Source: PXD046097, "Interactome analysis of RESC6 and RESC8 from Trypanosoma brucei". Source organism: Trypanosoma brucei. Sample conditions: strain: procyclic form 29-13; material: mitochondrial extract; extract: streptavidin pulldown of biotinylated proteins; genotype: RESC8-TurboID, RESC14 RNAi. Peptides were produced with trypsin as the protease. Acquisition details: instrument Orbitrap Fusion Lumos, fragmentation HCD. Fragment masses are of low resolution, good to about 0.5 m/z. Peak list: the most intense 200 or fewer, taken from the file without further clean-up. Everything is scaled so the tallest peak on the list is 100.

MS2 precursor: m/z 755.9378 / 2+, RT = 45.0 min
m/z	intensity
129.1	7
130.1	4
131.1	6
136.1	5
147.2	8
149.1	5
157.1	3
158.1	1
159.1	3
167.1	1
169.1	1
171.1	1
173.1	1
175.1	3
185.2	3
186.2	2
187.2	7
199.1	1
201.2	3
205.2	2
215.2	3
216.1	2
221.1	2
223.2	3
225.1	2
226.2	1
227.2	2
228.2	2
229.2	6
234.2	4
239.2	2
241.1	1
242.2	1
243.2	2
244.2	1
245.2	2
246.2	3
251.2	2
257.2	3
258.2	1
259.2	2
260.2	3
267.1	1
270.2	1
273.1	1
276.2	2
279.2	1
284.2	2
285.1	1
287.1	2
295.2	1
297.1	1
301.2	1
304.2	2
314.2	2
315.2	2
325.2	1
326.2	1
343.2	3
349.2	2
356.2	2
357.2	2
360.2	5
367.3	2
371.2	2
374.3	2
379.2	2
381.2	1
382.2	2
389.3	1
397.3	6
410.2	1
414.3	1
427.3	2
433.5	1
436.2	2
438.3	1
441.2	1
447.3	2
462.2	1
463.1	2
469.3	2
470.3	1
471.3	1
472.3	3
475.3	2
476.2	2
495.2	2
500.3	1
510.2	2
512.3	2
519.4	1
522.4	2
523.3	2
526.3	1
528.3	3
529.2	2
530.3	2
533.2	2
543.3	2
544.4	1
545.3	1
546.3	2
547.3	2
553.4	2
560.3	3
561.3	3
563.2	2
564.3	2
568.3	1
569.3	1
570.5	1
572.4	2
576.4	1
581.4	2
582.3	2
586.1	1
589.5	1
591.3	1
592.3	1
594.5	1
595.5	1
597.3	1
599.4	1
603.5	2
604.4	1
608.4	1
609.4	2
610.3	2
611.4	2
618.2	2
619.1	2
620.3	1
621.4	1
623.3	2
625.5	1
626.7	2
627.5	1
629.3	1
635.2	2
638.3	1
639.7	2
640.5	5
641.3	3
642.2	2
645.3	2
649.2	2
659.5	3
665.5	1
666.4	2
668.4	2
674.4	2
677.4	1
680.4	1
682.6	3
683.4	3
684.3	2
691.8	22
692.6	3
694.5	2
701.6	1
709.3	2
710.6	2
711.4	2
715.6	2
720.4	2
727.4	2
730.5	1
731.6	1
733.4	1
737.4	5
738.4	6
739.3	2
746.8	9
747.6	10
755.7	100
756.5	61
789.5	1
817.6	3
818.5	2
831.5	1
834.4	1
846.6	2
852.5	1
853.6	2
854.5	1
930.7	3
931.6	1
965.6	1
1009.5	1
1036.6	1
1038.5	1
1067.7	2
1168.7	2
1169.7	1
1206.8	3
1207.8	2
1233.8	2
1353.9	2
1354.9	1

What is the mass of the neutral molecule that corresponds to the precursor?
Computed: 1509.861 Da. Method: (m/z − 1.00728) × 2.

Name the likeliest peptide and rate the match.
TIQTHLSALATNIK
Confidence: 99%

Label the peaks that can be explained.
129.1,y1-H2O
147.2,y1
187.2,a2
215.2,b2
260.2,y2
315.2,a3
325.2,b3-H2O
343.2,b3
374.3,y3
475.3,y4
528.3,y5-H2O
546.3,y5
553.4,a5
563.2,b5-H2O
581.4,b5
659.5,y6
666.4,a6
677.4,b6-NH3
694.5,b6
730.5,y7
746.8,p-H2O(2+)
817.6,y8
818.5,y8 M+1
834.4,b8-H2O
852.5,b8
930.7,y9
931.6,y9 M+1
965.6,b9
1036.6,b10
1067.7,y10
1168.7,y11
1169.7,y11 M+1

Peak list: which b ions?
b2, b3, b5, b6, b8, b9 and b10.